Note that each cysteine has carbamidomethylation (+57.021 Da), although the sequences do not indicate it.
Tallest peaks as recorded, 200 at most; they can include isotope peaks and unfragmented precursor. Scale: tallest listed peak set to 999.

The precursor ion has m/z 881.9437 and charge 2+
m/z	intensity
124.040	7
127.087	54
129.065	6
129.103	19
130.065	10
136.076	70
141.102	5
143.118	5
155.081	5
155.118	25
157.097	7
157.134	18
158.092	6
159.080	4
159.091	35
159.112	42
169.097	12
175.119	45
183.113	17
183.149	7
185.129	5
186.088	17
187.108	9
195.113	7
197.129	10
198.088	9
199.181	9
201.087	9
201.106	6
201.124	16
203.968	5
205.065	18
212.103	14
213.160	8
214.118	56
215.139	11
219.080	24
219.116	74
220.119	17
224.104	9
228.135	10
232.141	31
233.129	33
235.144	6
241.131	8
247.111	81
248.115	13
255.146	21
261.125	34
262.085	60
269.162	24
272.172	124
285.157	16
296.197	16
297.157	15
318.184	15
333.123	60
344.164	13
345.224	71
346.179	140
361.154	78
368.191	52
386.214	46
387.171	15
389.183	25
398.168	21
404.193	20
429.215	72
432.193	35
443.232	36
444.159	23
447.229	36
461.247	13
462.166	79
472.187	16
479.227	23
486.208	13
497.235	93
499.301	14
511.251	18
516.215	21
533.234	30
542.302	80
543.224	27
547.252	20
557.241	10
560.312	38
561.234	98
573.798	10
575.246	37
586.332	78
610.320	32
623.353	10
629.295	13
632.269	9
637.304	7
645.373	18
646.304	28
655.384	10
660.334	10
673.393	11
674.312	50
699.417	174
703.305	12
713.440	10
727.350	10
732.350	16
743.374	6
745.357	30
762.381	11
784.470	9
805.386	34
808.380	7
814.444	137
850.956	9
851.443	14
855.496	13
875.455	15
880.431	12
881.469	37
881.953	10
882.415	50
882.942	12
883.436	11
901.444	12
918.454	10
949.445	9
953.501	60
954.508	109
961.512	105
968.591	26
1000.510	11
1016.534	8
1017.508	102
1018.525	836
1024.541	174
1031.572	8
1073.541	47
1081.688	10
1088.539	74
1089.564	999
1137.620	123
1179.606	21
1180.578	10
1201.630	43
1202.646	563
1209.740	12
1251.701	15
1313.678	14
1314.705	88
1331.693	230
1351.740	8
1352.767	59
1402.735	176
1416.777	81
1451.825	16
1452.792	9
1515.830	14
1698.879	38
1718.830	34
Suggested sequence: VGGM[+15.9949]AEIAGFDLSLNPR (confident)
Mods: oxidation on M4
Chemical formula: C76H123N21O25S
Monoisotopic mass: 1761.8720 Da
Error: +0.5 ppm
Intensity explained: 58%
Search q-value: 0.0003
Protein match: D-amino acid dehydrogenase 1 (dadA1, Q9HTQ0)
Protein positions: 311-327
Protein's organism: Pseudomonas aeruginosa
Precursor neutral mass: 1761.873 Da
Order taken from the database: V1-G2
Peak identities: 175.119 is y1 +R, 272.172 is y2 +P, 386.214 is y3 +N, 499.301 is y4 +L, 586.332 is y5 +S, 699.417 is y6 +L, 814.444 is y7 +D, 961.512 is y8 +F, 1018.525 is y9 +G, 1089.564 is y10 +A, 1202.646 is y11 +I, 1331.693 is y12 +E, 1402.735 is y13 +A, 157.097 is b2 +VG, 214.118 is b3 +G, 361.154 is b4 +M[+15.9949], 432.193 is b5 +A, 561.234 is b6 +E, 674.312 is b7 +I, 745.357 is b8 +A, 949.445 is b10 +GF, 158.092 is y1-NH3, 255.146 is y2-NH3, 1000.510 is y9-H2O, 1313.678 is y12-H2O, 297.157 is b4-CH4SO, 368.191 is b5-CH4SO, 497.235 is b6-CH4SO, 543.224 is b6-H2O, 610.320 is b7-CH4SO, 727.350 is b8-H2O, 129.103 is a2, 129.065 is AG internal, 157.134 is IA-CO internal, 183.113 is LS-H2O internal, 185.129 is IA internal, 201.087 is AE internal, 201.124 is LS internal, 205.065 is GM[+15.9949] internal, 212.103 is NP internal, 219.080 is M[+15.9949]A internal, 228.135 is LN internal, 262.085 is GGM[+15.9949] internal, 333.123 is GGM[+15.9949]A internal

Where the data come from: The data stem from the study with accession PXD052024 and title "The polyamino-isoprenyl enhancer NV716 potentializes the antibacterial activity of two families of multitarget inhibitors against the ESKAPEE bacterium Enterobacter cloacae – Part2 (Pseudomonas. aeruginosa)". Species of origin: Pseudomonas aeruginosa BWHPSA046. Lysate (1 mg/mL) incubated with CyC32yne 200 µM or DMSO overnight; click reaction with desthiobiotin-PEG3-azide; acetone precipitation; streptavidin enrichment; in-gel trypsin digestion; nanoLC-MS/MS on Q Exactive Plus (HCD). Sample details: strain: PAO1; material: total cell lysate; extract: streptavidin enrichment of desthiobiotin-clicked proteins. Protein digestion was performed with trypsin. MS instrument: Q Exactive Plus. Where isotope peaks gave a fragment's charge, it was converted to its singly charged m/z.